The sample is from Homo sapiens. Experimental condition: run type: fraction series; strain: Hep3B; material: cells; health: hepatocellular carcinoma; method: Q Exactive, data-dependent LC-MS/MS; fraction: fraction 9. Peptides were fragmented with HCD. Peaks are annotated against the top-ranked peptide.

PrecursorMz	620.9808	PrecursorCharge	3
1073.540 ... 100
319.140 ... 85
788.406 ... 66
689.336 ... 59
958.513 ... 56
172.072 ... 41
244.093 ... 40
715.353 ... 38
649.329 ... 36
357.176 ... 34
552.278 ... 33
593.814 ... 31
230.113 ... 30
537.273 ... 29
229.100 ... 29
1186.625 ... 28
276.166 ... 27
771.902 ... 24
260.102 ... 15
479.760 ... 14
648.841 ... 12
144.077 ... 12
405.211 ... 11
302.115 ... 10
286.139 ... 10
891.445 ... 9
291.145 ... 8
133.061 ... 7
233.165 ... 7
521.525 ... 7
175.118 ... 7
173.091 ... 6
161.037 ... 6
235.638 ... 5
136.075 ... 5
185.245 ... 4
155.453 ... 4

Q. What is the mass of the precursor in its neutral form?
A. By the relation M = (m/z − 1.00728) × 3, M is 1859.921 Da.

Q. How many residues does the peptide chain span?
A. The peptide has 16 residues.

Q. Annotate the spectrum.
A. 175.118 y1, 276.166 y2, 405.211 y3, 552.278 y4, 689.336 y5, 958.513 y8, 479.760 y8^2, 537.273 y9^2, 1186.625 y10, 593.814 y10^2, 715.353 y12^2, 771.902 y13^2, 172.072 b2, 319.140 b3, 788.406 b7, 1073.540 b10, 648.841 y11-H2O^2, 649.329 y11-NH3^2, 302.115 b3-NH3, 144.077 a2, 291.145 a3, 244.093 internal DQ, 286.139 internal IDG, 357.176 internal IDQ

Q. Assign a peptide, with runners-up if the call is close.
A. NGFIDQIDGIVHFETR - 99%